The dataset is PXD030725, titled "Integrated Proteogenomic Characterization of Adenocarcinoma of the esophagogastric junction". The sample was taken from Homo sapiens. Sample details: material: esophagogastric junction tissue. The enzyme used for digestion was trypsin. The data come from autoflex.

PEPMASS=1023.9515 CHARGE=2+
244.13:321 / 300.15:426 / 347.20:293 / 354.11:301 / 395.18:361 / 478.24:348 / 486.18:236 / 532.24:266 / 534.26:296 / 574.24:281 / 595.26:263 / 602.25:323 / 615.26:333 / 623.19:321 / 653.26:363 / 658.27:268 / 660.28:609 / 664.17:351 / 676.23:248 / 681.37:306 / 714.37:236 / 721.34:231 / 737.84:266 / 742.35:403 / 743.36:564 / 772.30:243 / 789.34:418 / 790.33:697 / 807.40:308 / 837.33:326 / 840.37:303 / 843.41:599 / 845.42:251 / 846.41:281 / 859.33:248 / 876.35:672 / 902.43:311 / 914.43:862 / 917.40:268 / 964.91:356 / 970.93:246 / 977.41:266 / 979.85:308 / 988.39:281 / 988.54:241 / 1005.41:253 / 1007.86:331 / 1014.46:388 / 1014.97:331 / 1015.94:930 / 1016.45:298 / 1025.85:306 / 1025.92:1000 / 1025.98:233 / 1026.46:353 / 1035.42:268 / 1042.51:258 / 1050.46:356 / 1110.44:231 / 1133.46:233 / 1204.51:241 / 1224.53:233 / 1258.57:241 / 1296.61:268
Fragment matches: 660.28: b6, 742.35: y6, 772.30: b7-NH3, 789.34: b7, 843.41: y7, 859.33: b8-NH3, 876.35: b8, 914.43: y8, 964.91: y17-NH3 2+, 977.41: a9, 988.39: b9-NH3, 1005.41: b9, 1042.51: y9, 1133.46: b10, 1204.51: b11, 1258.57: y11
Interpretation: TNISDEESEQATEMLVHN 55%
Precursor neutral mass: 2045.888 Da